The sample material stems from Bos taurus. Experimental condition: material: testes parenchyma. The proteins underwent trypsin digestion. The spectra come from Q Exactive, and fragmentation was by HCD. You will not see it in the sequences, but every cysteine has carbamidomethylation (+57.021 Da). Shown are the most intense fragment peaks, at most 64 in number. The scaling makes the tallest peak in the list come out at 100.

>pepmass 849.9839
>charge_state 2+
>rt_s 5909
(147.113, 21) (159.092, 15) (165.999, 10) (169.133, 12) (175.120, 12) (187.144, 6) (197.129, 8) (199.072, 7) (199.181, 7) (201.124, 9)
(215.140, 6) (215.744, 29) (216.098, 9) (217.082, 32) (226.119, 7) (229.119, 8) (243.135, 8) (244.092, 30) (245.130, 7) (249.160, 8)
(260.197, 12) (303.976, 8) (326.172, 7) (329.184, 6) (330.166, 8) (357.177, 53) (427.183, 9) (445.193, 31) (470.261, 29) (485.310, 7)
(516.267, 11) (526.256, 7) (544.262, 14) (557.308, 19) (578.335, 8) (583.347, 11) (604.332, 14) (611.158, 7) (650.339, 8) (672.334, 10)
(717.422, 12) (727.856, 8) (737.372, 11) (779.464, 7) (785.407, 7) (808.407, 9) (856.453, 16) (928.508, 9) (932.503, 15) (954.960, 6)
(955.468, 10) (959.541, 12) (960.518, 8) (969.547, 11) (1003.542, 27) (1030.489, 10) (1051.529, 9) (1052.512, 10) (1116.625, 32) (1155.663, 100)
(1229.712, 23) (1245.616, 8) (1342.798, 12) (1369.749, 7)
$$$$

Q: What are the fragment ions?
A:
147.113 → y1
260.197 → y2
604.332 → y5
717.422 → y6
932.503 → y8
1003.542 → y9
1116.625 → y10
1229.712 → y11
1342.798 → y12
244.092 → b2
357.177 → b3
470.261 → b4
583.347 → b5
216.098 → a2
329.184 → a3

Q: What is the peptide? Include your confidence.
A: NEIIILANTINTELK
Reliability: almost certain, 99%
Likely co-fragmented peptide: LCYVALDFEQEMATAASSSSLEK, charge 3, m/z 850.73; its peaks: y6 650.339, y7 737.372, y8 808.407, y11 1051.529